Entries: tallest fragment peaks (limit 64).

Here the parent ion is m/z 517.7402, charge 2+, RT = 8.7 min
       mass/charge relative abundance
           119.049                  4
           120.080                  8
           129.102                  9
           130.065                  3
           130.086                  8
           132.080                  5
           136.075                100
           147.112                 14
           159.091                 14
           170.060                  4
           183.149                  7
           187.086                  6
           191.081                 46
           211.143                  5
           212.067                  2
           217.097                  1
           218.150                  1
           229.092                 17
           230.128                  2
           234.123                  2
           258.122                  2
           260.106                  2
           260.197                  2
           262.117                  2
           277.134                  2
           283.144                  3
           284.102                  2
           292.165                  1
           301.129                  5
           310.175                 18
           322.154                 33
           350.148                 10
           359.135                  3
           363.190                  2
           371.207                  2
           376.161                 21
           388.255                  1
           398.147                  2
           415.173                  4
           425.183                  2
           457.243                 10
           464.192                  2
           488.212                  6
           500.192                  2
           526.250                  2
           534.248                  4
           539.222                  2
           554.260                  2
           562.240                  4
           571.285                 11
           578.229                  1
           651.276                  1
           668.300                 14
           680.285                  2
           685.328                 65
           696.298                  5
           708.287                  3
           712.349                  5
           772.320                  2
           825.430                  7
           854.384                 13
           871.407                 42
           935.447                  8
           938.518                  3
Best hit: YWNNFYK - confident
Modifications: none
Chemical formula: C52H63N11O12
Mass error: +0.1 ppm
Intensity explained: 73%
Backbone bonds with an ion: 6 of 6
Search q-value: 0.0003
Observed mass: 1033.466 Da
Stretches of unproven order: none
Assignments: 120.08: imm. F; 129.10: y1-H2O+; 130.09: y1-NH3+; 136.08: imm. Y; 147.11: y1+; 159.09: imm. W; 229.09: NN internal; 234.12: NF-CO internal; 262.12: NF internal; 292.17: y2-H2O+; 301.13: WN internal; 310.18: y2+; 322.15: a2+; 350.15: b2+; 376.16: NNF internal; 415.17: WNN internal; 425.18: NFY internal; 457.24: y3+; 464.19: b3+; 539.22: NNFY internal; 554.26: y4-NH3+; 562.24: WNNF internal; 571.29: y4+; 578.23: b4+; 668.30: y5-NH3+; 685.33: y5+; 854.38: y6-NH3+; 871.41: y6+

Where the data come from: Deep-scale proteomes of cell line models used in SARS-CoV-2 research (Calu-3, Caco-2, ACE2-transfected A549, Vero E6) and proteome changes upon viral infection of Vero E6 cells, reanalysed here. Enzyme: trypsin. These spectra were measured on Orbitrap Fusion Lumos.